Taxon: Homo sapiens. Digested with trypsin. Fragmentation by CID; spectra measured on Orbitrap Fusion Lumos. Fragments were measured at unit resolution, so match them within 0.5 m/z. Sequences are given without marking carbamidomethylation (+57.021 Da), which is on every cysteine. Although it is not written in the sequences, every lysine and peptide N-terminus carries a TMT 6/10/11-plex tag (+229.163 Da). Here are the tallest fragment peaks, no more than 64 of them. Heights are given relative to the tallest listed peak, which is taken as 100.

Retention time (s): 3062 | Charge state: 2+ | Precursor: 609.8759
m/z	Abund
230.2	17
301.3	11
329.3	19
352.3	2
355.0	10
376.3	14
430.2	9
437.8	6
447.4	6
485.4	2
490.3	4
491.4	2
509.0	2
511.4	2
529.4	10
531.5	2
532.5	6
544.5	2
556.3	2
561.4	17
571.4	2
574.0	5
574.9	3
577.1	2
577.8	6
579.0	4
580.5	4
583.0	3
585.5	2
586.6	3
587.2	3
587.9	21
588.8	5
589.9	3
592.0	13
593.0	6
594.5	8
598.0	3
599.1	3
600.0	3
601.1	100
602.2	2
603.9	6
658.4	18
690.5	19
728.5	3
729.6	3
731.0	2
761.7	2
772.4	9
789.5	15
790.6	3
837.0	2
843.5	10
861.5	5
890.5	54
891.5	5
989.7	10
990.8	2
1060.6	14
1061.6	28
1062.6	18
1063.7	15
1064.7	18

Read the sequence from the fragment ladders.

Neutral mass 1217.737 Da (precursor m/z 609.8759, 2+).

In the y series, reading runs from the C-terminus and begins at water plus a proton (19.018):
y1 376.3: +357.3 = K(+229.16)
y2 447.4: +71.1 = A
y3 561.4: +114.0 = N
y4 690.5: +129.1 = E
y5 789.5: +99.0 = V
y6 890.5: +101.0 = T
Remaining mass between the last y ion and MH+: 328.2 = V with the terminal +229.16

For the b series, read from the N-terminus and start from a proton (1.007):
b1 329.3: +328.3 = V with the terminal +229.16
b2 430.2: +100.9 = T
b3 529.4: +99.2 = V
b4 658.4: +129.0 = E
b5 772.4: +114.0 = N
b6 843.5: +71.1 = A
Last b -> MH+ - H2O (whole peptide): 357.2 = K(+229.16)

Sequence matched: VTVENAK (theoretical mass 1217.739 Da).

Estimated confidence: 0.99
Peaks accounted for: 601.1 (parent-H2O²⁺) | 890.5 (y6) | 329.3 (b1) | 690.5 (y4) | 658.4 (b4) | 561.4 (y3) | 789.5 (y5) | 376.3 (y1) | 301.3 (a1) | 529.4 (b3) | 843.5 (b6) | 430.2 (b2) | 772.4 (b5) | 447.4 (y2) | 891.5 (y6 iso1) | 790.6 (y5 iso1) | 511.4 (b3-H2O)